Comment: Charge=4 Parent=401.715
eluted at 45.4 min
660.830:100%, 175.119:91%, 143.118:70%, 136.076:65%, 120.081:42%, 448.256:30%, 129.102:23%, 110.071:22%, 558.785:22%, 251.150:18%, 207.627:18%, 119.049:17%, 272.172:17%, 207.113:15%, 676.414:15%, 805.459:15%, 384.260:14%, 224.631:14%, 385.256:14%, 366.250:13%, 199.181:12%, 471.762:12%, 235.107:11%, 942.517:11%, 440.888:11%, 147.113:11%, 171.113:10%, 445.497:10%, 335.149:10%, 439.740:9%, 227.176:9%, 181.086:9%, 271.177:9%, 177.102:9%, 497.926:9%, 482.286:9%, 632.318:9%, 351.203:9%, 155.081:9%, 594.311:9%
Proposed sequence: IGIGFC(+71.04)HEYKLPR
Conf.: 90%
Modifications: propionamide on C6 | Molecular formula: C74H114N20O18S | Calculated mass: 1602.8341 Da | Matched intensity: 63% | Bond coverage: 10 of 12 | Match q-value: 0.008 | Organism: Caenorhabditis elegans
Explained peaks: 110.071 is H immonium, 120.081 is F immonium, 136.076 is Y immonium, 143.118 is a2, 171.113 is b2, 175.119 is y1, 272.172 is y2, 385.256 is y3, 440.888 is y10 3+, 471.762 is y7 2+, 558.785 is y8 2+, 632.318 is y9 2+, 660.830 is y10 2+, 676.414 is y5, 805.459 is y6, 942.517 is y7

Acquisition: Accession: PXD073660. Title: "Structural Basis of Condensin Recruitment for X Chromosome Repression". The sample comes from Caenorhabditis elegans. Conditions of this sample: treatment: BS3 cross-linking; dose: 0.5 mM BS3; extract: in-gel trypsin digest of cross-linked bands. Proteins were digested with trypsin. The instrument in this experiment was Orbitrap Ascend.